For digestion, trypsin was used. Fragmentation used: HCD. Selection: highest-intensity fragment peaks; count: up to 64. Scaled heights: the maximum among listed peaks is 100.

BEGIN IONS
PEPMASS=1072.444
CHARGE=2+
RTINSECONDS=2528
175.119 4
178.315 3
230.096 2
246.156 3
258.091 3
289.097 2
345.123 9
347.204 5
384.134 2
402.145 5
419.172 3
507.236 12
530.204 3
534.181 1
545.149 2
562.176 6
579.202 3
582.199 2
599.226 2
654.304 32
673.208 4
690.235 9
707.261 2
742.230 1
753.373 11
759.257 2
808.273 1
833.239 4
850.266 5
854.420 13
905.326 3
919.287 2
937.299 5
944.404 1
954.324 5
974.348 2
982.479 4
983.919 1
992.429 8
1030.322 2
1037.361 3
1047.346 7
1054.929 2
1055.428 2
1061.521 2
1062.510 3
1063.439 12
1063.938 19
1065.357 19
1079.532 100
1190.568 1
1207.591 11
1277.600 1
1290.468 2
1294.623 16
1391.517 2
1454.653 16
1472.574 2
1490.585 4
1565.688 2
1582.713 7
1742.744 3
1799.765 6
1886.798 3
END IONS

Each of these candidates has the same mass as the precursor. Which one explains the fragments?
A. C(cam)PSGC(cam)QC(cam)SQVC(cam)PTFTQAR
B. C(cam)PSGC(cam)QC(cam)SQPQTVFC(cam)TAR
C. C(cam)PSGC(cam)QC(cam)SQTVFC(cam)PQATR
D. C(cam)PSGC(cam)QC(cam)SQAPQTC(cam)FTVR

Candidate B. Ion types: b and y; matched: 19 for A, 28 for B, 19 for C and 18 for D.

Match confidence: 99%
What each peak is: [(175.12, "y1 +R"), (246.16, "y2 +A"), (347.20, "y3 +T"), (507.24, "y4 +C(cam)"), (654.30, "y5 +F"), (753.37, "y6 +V"), (854.42, "y7 +T"), (982.48, "y8 +Q"), (1079.53, "y9 +P"), (1207.59, "y10 +Q"), (1294.62, "y11 +S"), (1454.65, "y12 +C(cam)"), (1582.71, "y13 +Q"), (1742.74, "y14 +C(cam)"), (1799.77, "y15 +G"), (1886.80, "y16 +S"), (992.43, "y17++ +P"), (258.09, "b2 +C(cam)P"), (345.12, "b3 +S"), (402.15, "b4 +G"), (562.18, "b5 +C(cam)"), (690.24, "b6 +Q"), (850.27, "b7 +C(cam)"), (937.30, "b8 +S"), (1065.36, "b9 +Q"), (1290.47, "b11 +PQ"), (1391.52, "b12 +T"), (1490.59, "b13 +V"), (1061.52, "y9-H2O"), (1062.51, "y9-NH3"), (1190.57, "y10-NH3"), (1277.60, "y11-NH3"), (1565.69, "y13-NH3"), (983.92, "y17-NH3++"), (384.13, "b4-H2O"), (673.21, "b6-NH3"), (833.24, "b7-NH3"), (919.29, "b8-H2O"), (1047.35, "b9-H2O"), (1472.57, "b13-H2O"), (230.10, "a2"), (534.18, "a5"), (1037.36, "a9"), (1063.44, "prec-H2O++"), (1063.94, "prec-NH3++"), (289.10, "internal C(cam)Q"), (530.20, "internal PSGC(cam)Q")]